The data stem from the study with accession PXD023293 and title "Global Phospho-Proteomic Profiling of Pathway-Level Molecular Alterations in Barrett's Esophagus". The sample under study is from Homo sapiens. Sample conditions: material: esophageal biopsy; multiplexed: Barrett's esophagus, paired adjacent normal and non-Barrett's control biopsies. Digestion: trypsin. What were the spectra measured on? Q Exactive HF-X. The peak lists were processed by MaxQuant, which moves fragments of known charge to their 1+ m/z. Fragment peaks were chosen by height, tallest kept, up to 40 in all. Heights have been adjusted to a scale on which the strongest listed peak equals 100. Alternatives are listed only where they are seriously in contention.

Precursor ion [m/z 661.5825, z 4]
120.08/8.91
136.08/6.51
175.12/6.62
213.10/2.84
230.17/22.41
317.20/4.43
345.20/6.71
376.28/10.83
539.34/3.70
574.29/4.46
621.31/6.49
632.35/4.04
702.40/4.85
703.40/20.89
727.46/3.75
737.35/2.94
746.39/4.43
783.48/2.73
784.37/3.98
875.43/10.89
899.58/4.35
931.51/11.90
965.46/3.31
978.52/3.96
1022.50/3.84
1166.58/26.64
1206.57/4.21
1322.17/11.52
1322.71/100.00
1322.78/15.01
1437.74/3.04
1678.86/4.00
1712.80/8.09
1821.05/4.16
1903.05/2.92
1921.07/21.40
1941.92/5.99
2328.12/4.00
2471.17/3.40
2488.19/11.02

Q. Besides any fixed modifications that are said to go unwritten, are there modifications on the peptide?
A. Yes. On the peptide: a TMT 6/10/11-plex tag on the N-terminus, carbamidomethylation on C3, a TMT 6/10/11-plex tag on K7, carbamidomethylation on C9 and carbamidomethylation on C15.

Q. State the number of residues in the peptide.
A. 17 residues in total.

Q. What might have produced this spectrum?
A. {"[TMT6plex]-SPC[Carbamidomethyl]YIDK[TMT6plex]DC[Carbamidomethyl]DLDIVC[Carbamidomethyl]RR": 0.99}

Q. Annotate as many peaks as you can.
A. 175.12 [y1 +R], 703.40 [y5], 931.51 [y7 +LD], 1206.57 [y9 +C[Carbamidomethyl]D], 1678.86 [y11 +K[TMT6plex]D], 317.20 [b1 +[TMT6plex]-S], 574.29 [b3 +PC[Carbamidomethyl]], 737.35 [b4 +Y], 965.46 [b6 +ID], 1322.71 [b7 +K[TMT6plex]], 1437.74 [b8 +D], 1712.80 [b10 +C[Carbamidomethyl]D], 136.08 [immonium Y], 230.17 [tag ion]

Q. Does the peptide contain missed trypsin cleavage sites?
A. The missed-cleavage count is 2, with no cut after K7 and R16.

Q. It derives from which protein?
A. Aldehyde dehydrogenase family 3 member A2 (ALDH3A2, P51648), residues 212 to 228.

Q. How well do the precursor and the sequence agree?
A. theoretical_mz=661.5828; error=-0.4 ppm.

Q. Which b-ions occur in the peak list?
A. b1, b3, b4, b6, b7, b8 and b10.